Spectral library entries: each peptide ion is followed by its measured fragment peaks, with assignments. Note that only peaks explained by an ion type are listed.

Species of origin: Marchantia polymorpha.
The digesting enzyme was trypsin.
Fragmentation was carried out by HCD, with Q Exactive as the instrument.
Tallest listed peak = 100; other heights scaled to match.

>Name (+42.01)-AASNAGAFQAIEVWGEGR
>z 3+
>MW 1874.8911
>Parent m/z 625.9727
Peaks
(101.071, 16) = Imm-Q
(102.055, 19) = Imm-E
(114.055, 14) = b1
(120.081, 69) = Imm-F
(157.133, 13) = int. AI-CO
(159.077, 17) = int. AS
(159.092, 46) = Imm-W
(175.119, 16) = y1
(185.092, 77) = b2
(185.130, 11) = int. AI
(187.072, 11) = int. GE
(200.103, 16) = int. QA
(215.139, 35) = int. IE-CO
(232.140, 38) = y2
(243.135, 15) = int. IE
(244.129, 11) = a3
(254.113, 16) = b3-H2O
(255.109, 10) = int. ASN-H2O
(272.124, 21) = b3
(273.120, 16) = int. ASN
(276.134, 21) = int. FQ
(294.132, 12) = y5-NH3++
(347.171, 15) = int. AFQ
(368.156, 17) = b4-H2O
(386.168, 14) = b4
(401.179, 12) = y4-NH3
(418.205, 85) = y4
(457.205, 44) = b5
(514.226, 22) = b6
(585.261, 17) = b7
(604.284, 100) = y5
(703.352, 57) = y6
(832.395, 84) = y7
(931.432, 13) = b10
(945.481, 30) = y8
(1016.518, 33) = y9
Posterior probability: 0.99

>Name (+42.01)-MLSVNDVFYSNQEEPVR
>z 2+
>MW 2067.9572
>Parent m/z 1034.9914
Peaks
(120.081, 31) = Imm-F
(136.076, 85) = Imm-Y
(175.120, 36) = y1
(287.143, 28) = b2
(329.147, 19) = int. VND
(356.164, 100) = b3-H2O
(371.239, 65) = y3
(374.175, 28) = b3
(416.175, 22) = int. SVND
(455.233, 60) = b4-H2O
(473.245, 13) = b4
(629.322, 13) = y5
(702.309, 27) = b6
(757.379, 21) = y6
(871.423, 18) = y7
(958.462, 41) = y8
(1121.521, 36) = y9
(1268.594, 55) = y10
Posterior probability: 0.99

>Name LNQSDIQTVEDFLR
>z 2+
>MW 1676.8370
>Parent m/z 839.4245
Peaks
(101.072, 71) = Imm-Q
(102.055, 18) = Imm-E
(120.081, 48) = Imm-F
(173.129, 17) = int. TV-CO
(175.119, 43) = y1
(183.114, 20) = int. TV-H2O
(200.141, 16) = a2
(201.124, 20) = int. TV
(211.109, 19) = b2-NH3
(216.099, 11) = int. QS
(228.135, 64) = b2
(242.151, 20) = int. IQ
(243.109, 41) = int. NQ
(288.205, 19) = y2
(313.115, 13) = int. QSD-H2O
(331.126, 17) = int. QSD
(339.168, 22) = b3-NH3
(356.193, 30) = b3
(435.272, 37) = y3
(445.168, 17) = int. NQSD
(541.225, 19) = b5-NH3
(550.301, 26) = y4
(558.254, 22) = b5
(654.312, 13) = b6-NH3
(679.340, 49) = y5
(716.858, 34) = y12-H2O++
(778.411, 38) = y6
(879.461, 90) = y7
(990.502, 31) = y8-NH3
(1007.517, 100) = y8
(1120.601, 40) = y9
(1235.622, 37) = y10
(1322.650, 48) = y11
Posterior probability: 0.99

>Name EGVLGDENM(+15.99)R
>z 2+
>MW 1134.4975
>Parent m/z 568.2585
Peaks
(102.056, 14) = a1
(159.077, 12) = a2
(169.061, 11) = b2-H2O
(175.120, 11) = y1
(187.072, 79) = b2
(258.145, 13) = a3
(268.131, 15) = b3-H2O
(286.140, 53) = b3
(417.169, 10) = y7-NH3++
(425.691, 10) = y7++
(436.200, 9) = y3
(501.241, 15) = y4-CH4SO
(565.241, 12) = y4
(616.268, 16) = y5-CH4SO
(673.291, 70) = y6-CH4SO
(680.264, 18) = y5
(737.290, 100) = y6
(786.374, 39) = y7-CH4SO
(850.371, 39) = y7
Posterior probability: 0.99